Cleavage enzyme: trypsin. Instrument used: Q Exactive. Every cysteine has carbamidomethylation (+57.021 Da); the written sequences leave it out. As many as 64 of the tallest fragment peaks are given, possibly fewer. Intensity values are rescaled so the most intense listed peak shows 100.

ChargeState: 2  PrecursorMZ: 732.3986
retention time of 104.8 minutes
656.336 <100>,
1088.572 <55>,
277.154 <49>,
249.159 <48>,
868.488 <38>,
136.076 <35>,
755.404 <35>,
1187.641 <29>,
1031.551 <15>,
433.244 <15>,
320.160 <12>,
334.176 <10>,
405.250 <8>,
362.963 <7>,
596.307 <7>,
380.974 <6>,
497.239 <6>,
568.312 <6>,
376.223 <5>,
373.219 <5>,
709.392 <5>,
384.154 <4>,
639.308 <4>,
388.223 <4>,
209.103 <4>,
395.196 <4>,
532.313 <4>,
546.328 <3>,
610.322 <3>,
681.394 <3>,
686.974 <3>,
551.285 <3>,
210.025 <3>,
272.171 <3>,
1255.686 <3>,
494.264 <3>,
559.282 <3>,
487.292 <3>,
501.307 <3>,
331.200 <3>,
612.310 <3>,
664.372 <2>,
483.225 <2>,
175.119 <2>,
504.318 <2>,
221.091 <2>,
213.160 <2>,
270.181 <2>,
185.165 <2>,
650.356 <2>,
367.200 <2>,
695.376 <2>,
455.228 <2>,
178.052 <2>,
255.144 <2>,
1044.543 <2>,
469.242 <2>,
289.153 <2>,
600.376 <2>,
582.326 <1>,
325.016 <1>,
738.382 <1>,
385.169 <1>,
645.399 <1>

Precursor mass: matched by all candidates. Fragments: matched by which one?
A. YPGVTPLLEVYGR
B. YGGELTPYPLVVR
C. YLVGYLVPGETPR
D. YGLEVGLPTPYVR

C; YLVGYLVPGETPR. Ion types: b and y; matched: 3 for A, 2 for B, 15 for C and 3 for D.

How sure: very strong
Annotated peaks: 136.076 = imm(Y), 175.119 = y1, 185.165 = int. LV-CO, 213.160 = int. LV, 221.091 = int. GY, 249.159 = a2, 255.144 = y2-NH3, 270.181 = int. LVG, 272.171 = y2, 277.154 = b2, 320.160 = y6-NH3++, 334.176 = int. GYL, 373.219 = y3, 376.223 = b3, 385.169 = int. PGET, 405.250 = a4, 433.244 = b4, 559.282 = y5, 568.312 = a5, 596.307 = b5, 639.308 = y6-NH3, 656.336 = y6, 681.394 = a6, 709.392 = b6, 738.382 = y7-NH3, 755.404 = y7, 868.488 = y8, 1031.551 = y9, 1088.572 = y10, 1187.641 = y11